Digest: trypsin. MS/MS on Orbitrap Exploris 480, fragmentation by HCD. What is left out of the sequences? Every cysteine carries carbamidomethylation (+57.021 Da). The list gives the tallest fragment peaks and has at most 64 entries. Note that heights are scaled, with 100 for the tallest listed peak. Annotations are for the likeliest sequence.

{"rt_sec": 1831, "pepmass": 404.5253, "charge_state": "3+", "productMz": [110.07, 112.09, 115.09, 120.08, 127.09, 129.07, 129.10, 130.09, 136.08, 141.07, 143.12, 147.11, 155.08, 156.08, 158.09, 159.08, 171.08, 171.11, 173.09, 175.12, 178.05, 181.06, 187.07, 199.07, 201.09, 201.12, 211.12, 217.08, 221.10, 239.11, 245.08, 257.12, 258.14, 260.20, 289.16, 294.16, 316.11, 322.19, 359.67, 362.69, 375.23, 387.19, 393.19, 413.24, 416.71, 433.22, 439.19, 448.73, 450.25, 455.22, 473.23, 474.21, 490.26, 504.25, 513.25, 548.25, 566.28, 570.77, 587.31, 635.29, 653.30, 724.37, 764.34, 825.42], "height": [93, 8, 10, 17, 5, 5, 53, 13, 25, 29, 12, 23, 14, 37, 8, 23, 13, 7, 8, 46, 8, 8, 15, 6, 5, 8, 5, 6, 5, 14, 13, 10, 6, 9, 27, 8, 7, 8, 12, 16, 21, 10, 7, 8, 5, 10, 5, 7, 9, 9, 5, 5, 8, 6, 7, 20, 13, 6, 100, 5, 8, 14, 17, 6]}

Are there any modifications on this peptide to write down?
Nope.

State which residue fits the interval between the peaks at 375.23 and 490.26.
Measured gap 115.03 versus residue mass 115.03: a match to aspartate (D).

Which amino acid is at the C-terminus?
Arginine, i.e. R.

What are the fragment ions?
y1: 175.12
y3: 375.23
y4: 490.26
y5: 587.31
y5²⁺: 294.16
y6: 724.37
y6²⁺: 362.69
y7: 825.42
y8²⁺: 448.73
y9²⁺: 513.25
y10²⁺: 570.77
b2: 187.07
b3: 316.11
y1-NH3: 158.09
y4-NH3: 473.23
y9-H2O²⁺: 504.25
a2: 159.08
internal AT-H2O: 155.08
internal AT: 173.09
internal EA: 201.09
internal SI: 201.12
internal TH-CO: 211.12
internal DE-CO: 217.08
internal TH-H2O: 221.10
internal TH: 239.11
internal DE: 245.08
internal EATH: 439.19
imm H: 110.07
imm R-NH3: 112.09

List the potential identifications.
ADEATHPDSIR [very strong]

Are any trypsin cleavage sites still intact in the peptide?
Zero missed sites.